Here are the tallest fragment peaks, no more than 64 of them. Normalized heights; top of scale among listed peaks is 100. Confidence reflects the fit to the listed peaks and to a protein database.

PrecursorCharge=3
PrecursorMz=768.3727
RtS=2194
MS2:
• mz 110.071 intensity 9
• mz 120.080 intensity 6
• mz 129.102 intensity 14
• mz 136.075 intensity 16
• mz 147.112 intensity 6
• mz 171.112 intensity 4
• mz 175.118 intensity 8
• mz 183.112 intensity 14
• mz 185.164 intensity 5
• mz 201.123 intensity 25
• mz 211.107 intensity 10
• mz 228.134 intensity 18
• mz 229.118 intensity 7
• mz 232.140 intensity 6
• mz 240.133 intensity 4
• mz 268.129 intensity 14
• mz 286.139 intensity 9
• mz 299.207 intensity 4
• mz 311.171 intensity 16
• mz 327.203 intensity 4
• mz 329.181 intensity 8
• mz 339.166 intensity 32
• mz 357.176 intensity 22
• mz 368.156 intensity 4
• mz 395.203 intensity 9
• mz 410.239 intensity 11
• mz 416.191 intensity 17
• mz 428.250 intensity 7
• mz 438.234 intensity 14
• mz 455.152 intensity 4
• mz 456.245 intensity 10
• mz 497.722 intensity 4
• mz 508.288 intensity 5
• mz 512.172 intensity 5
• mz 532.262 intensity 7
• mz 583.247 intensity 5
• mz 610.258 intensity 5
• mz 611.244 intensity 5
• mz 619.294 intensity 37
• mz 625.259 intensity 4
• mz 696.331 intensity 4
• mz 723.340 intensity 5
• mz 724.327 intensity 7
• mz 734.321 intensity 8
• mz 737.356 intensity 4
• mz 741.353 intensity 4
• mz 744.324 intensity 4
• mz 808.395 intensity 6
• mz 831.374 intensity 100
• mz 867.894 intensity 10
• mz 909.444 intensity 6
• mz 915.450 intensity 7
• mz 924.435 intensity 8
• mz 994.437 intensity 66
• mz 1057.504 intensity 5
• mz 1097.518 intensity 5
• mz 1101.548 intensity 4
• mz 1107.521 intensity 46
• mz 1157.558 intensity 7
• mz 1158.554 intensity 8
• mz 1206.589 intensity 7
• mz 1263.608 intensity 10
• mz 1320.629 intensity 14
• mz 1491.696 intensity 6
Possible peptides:
  EVGAVIGGEGNGGVIYPDSHYGR (99%)
Modified residues: none
Elemental formula: C100H151N29O34
Theoretical neutral mass: 2302.0978 Da
Error: -0.7 ppm
Matched intensity: 75%
Bonds covered: 18 of 22
Matched peaks:
110.071	imm H
136.075	imm Y
171.112	internal AV
175.118	y1
201.123	a2
211.107	b2-H2O
228.134	internal VGA
229.118	b2
232.140	y2
268.129	b3-H2O
286.139	b3
327.203	internal VGAV
329.181	a4
339.166	b4-H2O
357.176	b4
395.203	y3
416.191	y7++
428.250	a5
438.234	b5-H2O
456.245	b5
497.722	y8++
532.262	y4
619.294	y5
734.321	y6
831.374	y7
867.894	y17++
924.435	y18++
994.437	y8
1097.518	b13
1107.521	y9
1206.589	y10
1263.608	y11
1320.629	y12
1491.696	y14
Probable second peptide in the scan: M[+15.9949]TQTFTANDFSVR (2+), giving y4 508.288, y6 737.356, y7 808.395, y8 909.444, y10 1157.558

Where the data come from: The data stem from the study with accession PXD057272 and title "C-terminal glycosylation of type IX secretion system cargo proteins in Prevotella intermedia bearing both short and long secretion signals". The sample under study is from Prevotella intermedia ATCC 25611 = DSM 20706. The study characterises C-terminal glycosylation and signal cleavage of type IX secretion system cargo proteins in Prevotella intermedia, which carry short or long C-terminal signal domains. Membrane and outer membrane vesicle fractions were partially deglycosylated, separated by SDS-PAGE into gel segments and analysed by LC-MS/MS; culture fluid proteins below 10 kDa were analysed to locate cleavage sites. Sample conditions: strain: ATCC 25611; medium: brain-heart infusion and tryptic soy broth with hemin, vitamin K and cysteine; time: 24 h growth. Enzymatic digestion was performed using trypsin. Which instrument? Orbitrap Fusion Lumos.